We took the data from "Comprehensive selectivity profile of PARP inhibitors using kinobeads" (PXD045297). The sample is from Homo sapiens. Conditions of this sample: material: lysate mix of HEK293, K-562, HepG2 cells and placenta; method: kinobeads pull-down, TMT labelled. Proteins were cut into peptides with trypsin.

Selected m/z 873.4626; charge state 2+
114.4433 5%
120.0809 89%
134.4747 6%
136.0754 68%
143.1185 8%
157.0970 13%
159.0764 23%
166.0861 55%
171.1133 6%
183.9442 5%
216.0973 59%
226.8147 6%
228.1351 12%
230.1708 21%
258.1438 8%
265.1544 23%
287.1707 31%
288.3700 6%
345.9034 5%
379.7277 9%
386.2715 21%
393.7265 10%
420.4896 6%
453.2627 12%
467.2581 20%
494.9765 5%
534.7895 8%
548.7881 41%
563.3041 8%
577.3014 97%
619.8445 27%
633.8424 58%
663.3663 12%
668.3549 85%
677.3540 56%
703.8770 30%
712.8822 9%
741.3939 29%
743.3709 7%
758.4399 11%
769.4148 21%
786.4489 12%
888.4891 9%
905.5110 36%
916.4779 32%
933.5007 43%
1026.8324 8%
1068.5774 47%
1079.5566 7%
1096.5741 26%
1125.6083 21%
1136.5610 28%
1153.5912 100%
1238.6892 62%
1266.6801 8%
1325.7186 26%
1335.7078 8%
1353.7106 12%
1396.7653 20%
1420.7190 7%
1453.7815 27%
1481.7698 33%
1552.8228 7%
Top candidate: [TMT6plex]-RANNTFYGLSAGVF, high
Formula: C77[13C]4H121N20[15N]O22
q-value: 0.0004
Protein: Aldehyde dehydrogenase 1A1 (ALDH1A1, P00352)
Protein positions: 420-433
Taxon: Homo sapiens
Precursor neutral mass: 1744.911 Da
Stretches of unproven order: A2-T5, F6-Y7
Annotation:
120.0809 → F immonium
136.0754 → Y immonium
143.1185 → internal-GL-CO
157.0970 → internal-GV
159.0764 → internal-SA
166.0861 → y1
171.1133 → internal-GL
216.0973 → internal-NT
228.1351 → internal-AGV
230.1708 → tag ion
258.1438 → internal-GLS
265.1544 → y2
386.2715 → b1
548.7881 → b7(2+)
577.3014 → b8(2+)
633.8424 → b9(2+)
677.3540 → b10(2+)
703.8770 → b11-H2O(2+)
712.8822 → b11(2+)
741.3939 → b12(2+)
769.4148 → b5-NH3
786.4489 → b5
916.4779 → b6-NH3
1068.5774 → a7
1079.5566 → b7-NH3
1096.5741 → b7
1136.5610 → b8-NH3
1153.5912 → b8
1238.6892 → a9
1266.6801 → b9
1325.7186 → a10
1335.7078 → b10-H2O
1353.7106 → b10
1453.7815 → a12
1481.7698 → b12